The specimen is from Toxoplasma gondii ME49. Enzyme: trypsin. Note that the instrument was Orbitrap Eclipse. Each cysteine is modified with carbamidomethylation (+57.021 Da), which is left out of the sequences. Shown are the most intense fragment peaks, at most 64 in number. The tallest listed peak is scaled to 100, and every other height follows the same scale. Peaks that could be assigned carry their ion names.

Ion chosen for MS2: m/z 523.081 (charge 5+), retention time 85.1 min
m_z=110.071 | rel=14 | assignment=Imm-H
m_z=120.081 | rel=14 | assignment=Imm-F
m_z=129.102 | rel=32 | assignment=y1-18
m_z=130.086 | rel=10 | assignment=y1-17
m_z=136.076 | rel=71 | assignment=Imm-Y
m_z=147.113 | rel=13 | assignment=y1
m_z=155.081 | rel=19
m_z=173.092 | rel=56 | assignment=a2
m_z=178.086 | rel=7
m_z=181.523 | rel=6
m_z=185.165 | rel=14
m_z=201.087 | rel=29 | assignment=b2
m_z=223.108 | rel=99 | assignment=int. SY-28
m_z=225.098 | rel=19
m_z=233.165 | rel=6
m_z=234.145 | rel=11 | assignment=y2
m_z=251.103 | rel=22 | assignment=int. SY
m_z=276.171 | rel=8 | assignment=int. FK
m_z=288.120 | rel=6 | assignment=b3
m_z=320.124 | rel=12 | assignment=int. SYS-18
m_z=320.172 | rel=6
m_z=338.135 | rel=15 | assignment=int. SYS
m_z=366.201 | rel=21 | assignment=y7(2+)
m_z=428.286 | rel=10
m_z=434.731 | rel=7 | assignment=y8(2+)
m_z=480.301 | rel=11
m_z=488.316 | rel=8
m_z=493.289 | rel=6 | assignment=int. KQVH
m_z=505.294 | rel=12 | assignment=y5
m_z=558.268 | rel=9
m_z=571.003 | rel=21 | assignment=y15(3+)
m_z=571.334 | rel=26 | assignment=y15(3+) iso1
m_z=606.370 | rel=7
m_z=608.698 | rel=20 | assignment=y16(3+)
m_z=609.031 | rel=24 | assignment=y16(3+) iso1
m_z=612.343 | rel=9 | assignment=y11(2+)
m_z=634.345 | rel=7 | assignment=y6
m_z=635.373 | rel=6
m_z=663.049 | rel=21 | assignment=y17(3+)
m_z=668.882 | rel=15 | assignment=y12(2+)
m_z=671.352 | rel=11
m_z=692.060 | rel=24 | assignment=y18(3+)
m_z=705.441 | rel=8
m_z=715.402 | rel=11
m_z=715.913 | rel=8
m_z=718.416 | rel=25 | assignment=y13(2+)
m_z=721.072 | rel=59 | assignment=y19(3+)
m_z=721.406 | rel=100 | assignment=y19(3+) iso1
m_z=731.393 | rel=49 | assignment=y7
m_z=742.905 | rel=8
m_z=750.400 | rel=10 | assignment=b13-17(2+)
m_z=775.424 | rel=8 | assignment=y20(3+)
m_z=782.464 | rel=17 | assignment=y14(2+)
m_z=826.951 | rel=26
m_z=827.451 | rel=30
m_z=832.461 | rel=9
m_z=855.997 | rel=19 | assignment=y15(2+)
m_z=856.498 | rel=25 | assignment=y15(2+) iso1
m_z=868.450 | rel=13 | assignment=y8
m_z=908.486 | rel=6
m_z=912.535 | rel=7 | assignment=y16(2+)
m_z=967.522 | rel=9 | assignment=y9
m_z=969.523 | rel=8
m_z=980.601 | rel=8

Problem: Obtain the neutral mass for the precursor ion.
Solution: Computed: 2610.369 Da. Method: (m/z − 1.00728) × 5.

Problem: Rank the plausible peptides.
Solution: AESYSSYIFKVLKQVHPETGISK - very strong